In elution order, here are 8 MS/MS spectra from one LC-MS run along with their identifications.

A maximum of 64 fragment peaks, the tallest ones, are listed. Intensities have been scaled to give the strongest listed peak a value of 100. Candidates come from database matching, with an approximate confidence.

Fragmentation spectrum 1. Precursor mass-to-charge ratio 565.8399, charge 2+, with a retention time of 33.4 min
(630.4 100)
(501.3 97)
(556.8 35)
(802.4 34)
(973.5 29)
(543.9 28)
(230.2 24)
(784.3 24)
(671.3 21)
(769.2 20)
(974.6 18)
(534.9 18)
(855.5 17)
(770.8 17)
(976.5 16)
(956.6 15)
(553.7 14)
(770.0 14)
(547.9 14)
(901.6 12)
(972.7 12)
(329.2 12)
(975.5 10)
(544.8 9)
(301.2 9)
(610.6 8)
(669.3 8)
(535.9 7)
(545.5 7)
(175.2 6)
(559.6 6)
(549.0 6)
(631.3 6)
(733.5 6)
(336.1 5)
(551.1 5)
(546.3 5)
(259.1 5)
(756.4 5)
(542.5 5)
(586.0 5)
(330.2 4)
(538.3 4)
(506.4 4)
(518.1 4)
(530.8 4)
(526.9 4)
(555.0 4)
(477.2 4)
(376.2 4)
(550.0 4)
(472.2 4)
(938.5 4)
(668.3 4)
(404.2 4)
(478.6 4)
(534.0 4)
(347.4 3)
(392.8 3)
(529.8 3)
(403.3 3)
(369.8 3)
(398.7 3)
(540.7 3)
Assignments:
- 630.4: y5
- 501.3: b3
- 556.8: prec-18^2
- 802.4: y7
- 671.3: b4
- 855.5: b6
- 956.6: b7
- 329.2: b1
- 301.2: a1
- 175.2: y1
- 631.3: y5 iso1
- 259.1: y2-17
- 938.5: b7-18
Likeliest peptide: [TMT6plex]-VGDK[Acetyl]IATR (0.99)
Elemental formula: C46[13C]4H88N13[15N]O15
Monoisotopic mass: 1129.6658 Da
Neutral mass: 1129.665 Da

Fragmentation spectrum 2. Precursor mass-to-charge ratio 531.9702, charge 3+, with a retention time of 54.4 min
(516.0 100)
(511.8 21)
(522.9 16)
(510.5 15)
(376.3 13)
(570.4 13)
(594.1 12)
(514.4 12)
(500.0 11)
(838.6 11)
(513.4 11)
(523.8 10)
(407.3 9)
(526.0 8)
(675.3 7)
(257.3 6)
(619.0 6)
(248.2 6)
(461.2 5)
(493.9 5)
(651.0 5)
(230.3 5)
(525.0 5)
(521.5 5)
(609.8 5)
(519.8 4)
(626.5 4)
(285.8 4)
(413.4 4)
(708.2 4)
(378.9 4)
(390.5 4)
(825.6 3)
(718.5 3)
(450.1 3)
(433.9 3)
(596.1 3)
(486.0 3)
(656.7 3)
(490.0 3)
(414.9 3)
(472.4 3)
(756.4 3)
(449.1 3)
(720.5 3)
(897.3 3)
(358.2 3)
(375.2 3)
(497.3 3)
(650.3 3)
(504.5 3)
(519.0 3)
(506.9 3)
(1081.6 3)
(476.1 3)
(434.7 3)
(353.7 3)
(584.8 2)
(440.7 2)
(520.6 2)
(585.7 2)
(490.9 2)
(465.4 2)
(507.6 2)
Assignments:
- 510.5: b2-18
- 376.3: y1
- 570.4: y3
- 838.6: b4
- 513.4: y2
- 407.3: b7^3
- 526.0: prec-18^3
- 619.0: y7^2
- 378.9: y4^2
- 756.4: y4
- 1081.6: b6
Likeliest peptide: [TMT6plex]-QK[Acetyl]FYWGHK[TMT6plex] (0.99)
Elemental formula: C72[13C]8H114N16[15N]2O16
Monoisotopic mass: 1592.8869 Da
Neutral mass: 1592.889 Da

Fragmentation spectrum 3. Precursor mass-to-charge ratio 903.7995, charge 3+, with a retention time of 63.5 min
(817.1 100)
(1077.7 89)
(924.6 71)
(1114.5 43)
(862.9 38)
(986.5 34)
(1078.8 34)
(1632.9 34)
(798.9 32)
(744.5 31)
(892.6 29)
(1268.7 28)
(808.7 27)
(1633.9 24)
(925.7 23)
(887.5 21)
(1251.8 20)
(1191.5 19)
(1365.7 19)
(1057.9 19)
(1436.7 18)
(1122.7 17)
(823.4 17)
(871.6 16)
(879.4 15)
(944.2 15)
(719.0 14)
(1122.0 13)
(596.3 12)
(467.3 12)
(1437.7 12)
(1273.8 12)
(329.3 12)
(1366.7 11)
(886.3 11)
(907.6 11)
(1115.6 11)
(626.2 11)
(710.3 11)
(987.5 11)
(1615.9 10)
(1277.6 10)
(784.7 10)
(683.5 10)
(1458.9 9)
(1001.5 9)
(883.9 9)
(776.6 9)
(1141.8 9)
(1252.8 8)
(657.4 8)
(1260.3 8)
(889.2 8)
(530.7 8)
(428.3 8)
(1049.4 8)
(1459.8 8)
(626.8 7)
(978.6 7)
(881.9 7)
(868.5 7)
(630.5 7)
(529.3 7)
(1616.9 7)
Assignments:
- 817.1: y13^2
- 1077.7: b7
- 1114.5: y8
- 862.9: b13^2
- 986.5: y7
- 1078.8: b7 iso1
- 1632.9: y13
- 798.9: b12^2
- 744.5: b5
- 1633.9: y13 iso1
- 1251.8: y9
- 1191.5: y19^2
- 1365.7: y10
- 1057.9: b16^2
- 1436.7: y11
- 823.4: y6
- 944.2: b14^2
- 719.0: y11^2
- 1122.0: b17^2
- 596.3: y4
- 467.3: y3
- 1437.7: y11 iso1
- 1273.8: b9
- 329.3: b1
- 1366.7: y10 iso1
- 907.6: b6
- 1115.6: y8 iso1
- 987.5: y7 iso1
- 683.5: y10^2
- 1458.9: b11
- 1141.8: y18^2
- 1252.8: y9 iso1
- 428.3: b2
- 1459.8: b11 iso1
- 630.5: b4
- 529.3: b3
Likeliest peptide: [TMT6plex]-VVTTNYK[Acetyl]PVANHQYNIEYER (0.99)
Elemental formula: C119[13C]4H186N31[15N]O37
Monoisotopic mass: 2708.3761 Da
Neutral mass: 2708.377 Da

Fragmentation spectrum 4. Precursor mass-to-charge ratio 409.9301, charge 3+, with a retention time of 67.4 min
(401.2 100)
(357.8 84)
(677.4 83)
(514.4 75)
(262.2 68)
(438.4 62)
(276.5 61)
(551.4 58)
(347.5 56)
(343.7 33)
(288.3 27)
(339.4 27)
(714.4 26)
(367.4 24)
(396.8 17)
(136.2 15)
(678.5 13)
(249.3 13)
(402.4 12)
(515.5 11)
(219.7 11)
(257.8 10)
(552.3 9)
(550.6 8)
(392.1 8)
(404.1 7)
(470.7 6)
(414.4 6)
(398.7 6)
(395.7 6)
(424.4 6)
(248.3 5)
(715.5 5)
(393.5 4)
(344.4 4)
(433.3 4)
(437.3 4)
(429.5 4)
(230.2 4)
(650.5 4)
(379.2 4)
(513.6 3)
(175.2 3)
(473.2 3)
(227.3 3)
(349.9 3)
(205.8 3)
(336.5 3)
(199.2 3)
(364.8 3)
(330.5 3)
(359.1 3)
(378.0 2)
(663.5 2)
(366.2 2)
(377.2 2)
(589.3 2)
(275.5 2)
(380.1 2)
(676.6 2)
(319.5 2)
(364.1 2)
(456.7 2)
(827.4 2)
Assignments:
- 401.2: y3
- 357.8: b4^2
- 677.4: y5
- 514.4: y4
- 438.4: b2
- 276.5: b3^2
- 551.4: b3
- 288.3: y2
- 339.4: y5^2
- 714.4: b4
- 367.4: b1
- 136.2: imm Y
- 678.5: y5 iso1
- 515.5: y4 iso1
- 219.7: b2^2
- 257.8: y4^2
- 552.3: b3 iso1
- 414.4: b5^2
- 715.5: b4 iso1
- 175.2: y1
- 827.4: b5
Likeliest peptide: [TMT6plex]-HALYLIIR (0.99)
Elemental formula: C56[13C]4H99N14[15N]O12
Monoisotopic mass: 1226.7702 Da
Neutral mass: 1226.768 Da

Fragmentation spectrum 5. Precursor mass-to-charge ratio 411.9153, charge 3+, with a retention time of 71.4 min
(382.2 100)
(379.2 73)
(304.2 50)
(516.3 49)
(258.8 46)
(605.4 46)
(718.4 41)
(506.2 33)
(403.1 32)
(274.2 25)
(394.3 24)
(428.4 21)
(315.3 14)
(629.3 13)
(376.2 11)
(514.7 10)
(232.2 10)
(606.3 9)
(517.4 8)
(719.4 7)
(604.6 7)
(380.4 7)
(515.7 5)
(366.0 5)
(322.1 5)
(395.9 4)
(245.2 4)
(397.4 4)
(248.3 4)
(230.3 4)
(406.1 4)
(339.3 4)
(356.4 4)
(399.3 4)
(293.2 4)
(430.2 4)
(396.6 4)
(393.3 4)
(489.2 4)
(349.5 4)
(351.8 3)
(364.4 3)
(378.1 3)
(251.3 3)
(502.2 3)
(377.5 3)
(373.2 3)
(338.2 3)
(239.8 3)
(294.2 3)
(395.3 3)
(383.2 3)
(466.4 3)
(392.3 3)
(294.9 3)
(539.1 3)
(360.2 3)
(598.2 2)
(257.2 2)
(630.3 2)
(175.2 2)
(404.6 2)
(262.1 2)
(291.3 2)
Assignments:
- 379.2: y3
- 516.3: y4
- 258.8: y4^2
- 605.4: b3
- 718.4: b4
- 506.2: b2
- 428.4: b5^2
- 315.3: y5^2
- 629.3: y5
- 232.2: y2
- 606.3: b3 iso1
- 517.4: y4 iso1
- 719.4: b4 iso1
- 380.4: y3 iso1
- 393.3: b1
- 630.3: y5 iso1
Likeliest peptide: [TMT6plex]-YIVLHFGR (0.99)
Elemental formula: C57[13C]4H93N14[15N]O12
Monoisotopic mass: 1232.7233 Da
Neutral mass: 1232.724 Da

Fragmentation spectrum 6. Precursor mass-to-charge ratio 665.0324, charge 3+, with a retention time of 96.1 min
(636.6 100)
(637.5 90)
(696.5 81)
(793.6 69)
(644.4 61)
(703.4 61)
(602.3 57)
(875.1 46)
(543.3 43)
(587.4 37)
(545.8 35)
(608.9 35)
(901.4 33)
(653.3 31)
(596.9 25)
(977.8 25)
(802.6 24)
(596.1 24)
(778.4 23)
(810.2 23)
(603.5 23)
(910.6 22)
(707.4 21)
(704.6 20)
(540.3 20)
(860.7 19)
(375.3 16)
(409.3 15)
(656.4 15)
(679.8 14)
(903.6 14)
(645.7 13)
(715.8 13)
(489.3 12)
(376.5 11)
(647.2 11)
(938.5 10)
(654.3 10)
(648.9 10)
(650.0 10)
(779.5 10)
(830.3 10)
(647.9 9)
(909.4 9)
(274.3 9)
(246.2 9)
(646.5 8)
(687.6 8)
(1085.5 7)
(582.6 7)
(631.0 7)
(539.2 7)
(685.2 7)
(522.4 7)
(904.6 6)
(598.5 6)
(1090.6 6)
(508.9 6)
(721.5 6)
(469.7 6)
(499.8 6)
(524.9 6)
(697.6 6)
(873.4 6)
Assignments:
- 696.5: b11^2
- 703.4: y6
- 602.3: y5
- 587.4: b9-18^2
- 545.8: b8^2
- 802.6: y7
- 810.2: b13^2
- 603.5: y5 iso1
- 704.6: y6 iso1
- 860.7: b14^2
- 375.3: y3
- 903.6: y8
- 830.3: b6
- 274.3: y2
- 631.0: y11-18^2
- 904.6: y8 iso1
- 1090.6: b8
- 508.9: y9^2
- 499.8: y9-18^2
Likeliest peptide: [TMT6plex]-ALADDDFLTVTGK[Acetyl]TVR (0.99)
Elemental formula: C85[13C]4H146N21[15N]O29
Monoisotopic mass: 1992.0731 Da
Neutral mass: 1992.075 Da

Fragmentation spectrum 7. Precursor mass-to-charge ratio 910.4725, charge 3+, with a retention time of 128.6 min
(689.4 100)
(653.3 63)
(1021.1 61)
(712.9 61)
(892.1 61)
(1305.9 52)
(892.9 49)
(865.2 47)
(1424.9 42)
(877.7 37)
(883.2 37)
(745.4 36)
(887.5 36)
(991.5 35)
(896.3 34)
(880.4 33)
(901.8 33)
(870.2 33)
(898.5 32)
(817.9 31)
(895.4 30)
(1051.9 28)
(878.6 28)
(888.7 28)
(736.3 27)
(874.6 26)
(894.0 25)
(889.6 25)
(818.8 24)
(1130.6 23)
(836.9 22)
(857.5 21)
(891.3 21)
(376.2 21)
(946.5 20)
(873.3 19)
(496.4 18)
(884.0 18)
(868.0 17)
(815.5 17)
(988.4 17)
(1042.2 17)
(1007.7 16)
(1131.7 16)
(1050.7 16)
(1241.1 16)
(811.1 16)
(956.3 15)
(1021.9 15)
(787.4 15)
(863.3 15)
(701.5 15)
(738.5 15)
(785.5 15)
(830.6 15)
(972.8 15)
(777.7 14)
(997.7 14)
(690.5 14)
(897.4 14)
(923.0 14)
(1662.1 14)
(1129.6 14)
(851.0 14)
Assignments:
- 689.4: y4
- 653.3: b10^2
- 1021.1: b16^2
- 712.9: y10^2
- 1305.9: b10
- 1424.9: y10
- 745.4: b5
- 991.5: b7
- 870.2: y13^2
- 874.6: b6-18
- 376.2: y1
- 946.5: y6
- 1050.7: a8
- 956.3: b15^2
- 690.5: y4 iso1
Likeliest peptide: [TMT6plex]-DSITVFVSNLPYSMQEPDTK[TMT6plex] (0.90)
Elemental formula: C116[13C]8H195N25[15N]2O39S
Monoisotopic mass: 2728.4035 Da
Neutral mass: 2728.396 Da

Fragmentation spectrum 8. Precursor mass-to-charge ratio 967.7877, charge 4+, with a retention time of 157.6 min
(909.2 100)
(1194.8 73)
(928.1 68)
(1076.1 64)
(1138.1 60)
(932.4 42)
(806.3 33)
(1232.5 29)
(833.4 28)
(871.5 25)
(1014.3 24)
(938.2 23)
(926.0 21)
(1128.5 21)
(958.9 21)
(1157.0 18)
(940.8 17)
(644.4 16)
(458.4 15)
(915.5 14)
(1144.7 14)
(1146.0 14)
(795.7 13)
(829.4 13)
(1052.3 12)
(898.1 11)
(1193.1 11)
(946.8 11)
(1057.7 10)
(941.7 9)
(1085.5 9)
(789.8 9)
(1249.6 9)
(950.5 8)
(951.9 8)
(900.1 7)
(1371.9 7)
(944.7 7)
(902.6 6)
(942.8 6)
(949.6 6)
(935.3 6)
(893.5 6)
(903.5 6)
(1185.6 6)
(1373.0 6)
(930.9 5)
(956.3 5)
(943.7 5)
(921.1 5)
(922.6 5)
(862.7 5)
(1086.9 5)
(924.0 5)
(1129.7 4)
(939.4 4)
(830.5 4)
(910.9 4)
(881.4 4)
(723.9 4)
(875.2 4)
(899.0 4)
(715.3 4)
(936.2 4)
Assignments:
- 909.2: b20^3
- 1194.8: b28^3
- 1076.1: b25^3 or b15-18^2
- 806.3: b10^2
- 833.4: b18^3
- 871.5: b19^3
- 938.2: b21^3
- 1128.5: b16^2
- 1157.0: b27^3
- 644.4: y5
- 458.4: y4
- 1144.7: y10
- 795.7: b17^3
- 829.4: y7
- 1052.3: b24^3
- 1193.1: b17^2
- 1057.7: y9
- 1085.5: b15^2
- 1249.6: b18^2
- 1371.9: y12
- 1373.0: y12 iso1
- 830.5: y7 iso1
- 715.3: y6
Likeliest peptide: [TMT6plex]-HVILGTQQFK[TMT6plex]PNEFASQINLSVENAWGILR (0.99)
Elemental formula: C171[13C]8H281N45[15N]2O48
Monoisotopic mass: 3867.1201 Da
Neutral mass: 3867.122 Da

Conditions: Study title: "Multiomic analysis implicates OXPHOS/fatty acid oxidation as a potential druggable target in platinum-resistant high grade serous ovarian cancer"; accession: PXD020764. Source organism: Homo sapiens. Cell lysates digested, acetyl-lysine peptides enriched with an antibody, TMT-10plex labelled with a pooled bridge channel, analysed by LC-MS/MS on an Orbitrap Fusion. Sample details: material: cells; health: high grade serous ovarian cancer; extract: acetyl-lysine peptide enrichment (acetylome); multiplexed conditions: cell line pairs (platinum-sensitive and resistant), carboplatin 8 h, 24 h or vehicle, plus bridge channel. Peptides were generated by digestion with trypsin. MS/MS on Orbitrap Fusion, fragmentation by CID. Fragment masses are of low resolution, good to about 0.5 m/z.